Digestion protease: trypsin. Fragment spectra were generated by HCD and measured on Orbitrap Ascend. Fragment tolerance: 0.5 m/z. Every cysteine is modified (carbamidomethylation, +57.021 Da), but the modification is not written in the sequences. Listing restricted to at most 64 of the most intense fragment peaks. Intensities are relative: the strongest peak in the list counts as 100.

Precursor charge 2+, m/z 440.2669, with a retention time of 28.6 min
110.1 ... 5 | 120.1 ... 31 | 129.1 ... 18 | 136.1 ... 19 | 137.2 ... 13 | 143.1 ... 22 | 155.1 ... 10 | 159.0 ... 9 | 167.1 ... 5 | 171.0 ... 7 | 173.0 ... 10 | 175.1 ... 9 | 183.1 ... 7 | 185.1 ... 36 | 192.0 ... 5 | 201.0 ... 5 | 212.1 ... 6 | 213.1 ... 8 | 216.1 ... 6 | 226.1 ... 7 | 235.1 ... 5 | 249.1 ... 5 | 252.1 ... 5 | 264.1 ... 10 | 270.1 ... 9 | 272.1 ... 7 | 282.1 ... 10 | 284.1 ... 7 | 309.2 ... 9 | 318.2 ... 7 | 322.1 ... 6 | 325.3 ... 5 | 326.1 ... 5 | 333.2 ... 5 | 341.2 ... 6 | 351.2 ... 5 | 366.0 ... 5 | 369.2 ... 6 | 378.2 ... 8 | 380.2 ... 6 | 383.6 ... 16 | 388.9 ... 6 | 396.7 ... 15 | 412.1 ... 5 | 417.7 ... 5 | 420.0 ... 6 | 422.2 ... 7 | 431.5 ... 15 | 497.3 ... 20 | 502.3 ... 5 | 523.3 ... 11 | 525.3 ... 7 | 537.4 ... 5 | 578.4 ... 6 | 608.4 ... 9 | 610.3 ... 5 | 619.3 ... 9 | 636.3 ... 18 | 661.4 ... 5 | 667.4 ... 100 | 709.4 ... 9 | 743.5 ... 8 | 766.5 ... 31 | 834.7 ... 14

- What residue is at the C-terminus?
  Residue: arginine (R).

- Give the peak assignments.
  y1-H2O = 167.1 | y1 or a2 = 185.1 | b2 = 213.1 | b3-H2O = 252.1 | y2-H2O = 264.1 | b3 = 270.1 | y2 = 282.1 | prec-H2O 2+ = 431.5 | y4 = 497.3 | y5 = 610.3 | y6 = 667.4 | y7 = 766.5

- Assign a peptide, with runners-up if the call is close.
  1) LVGISQPR(+10) [99%]

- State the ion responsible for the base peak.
  m/z 667.4 corresponds to y6, i.e. the last 6 residues (GISQPR), charge 1+.

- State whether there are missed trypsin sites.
  No, none.

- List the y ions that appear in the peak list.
  y2, y4, y5, y6 and y7.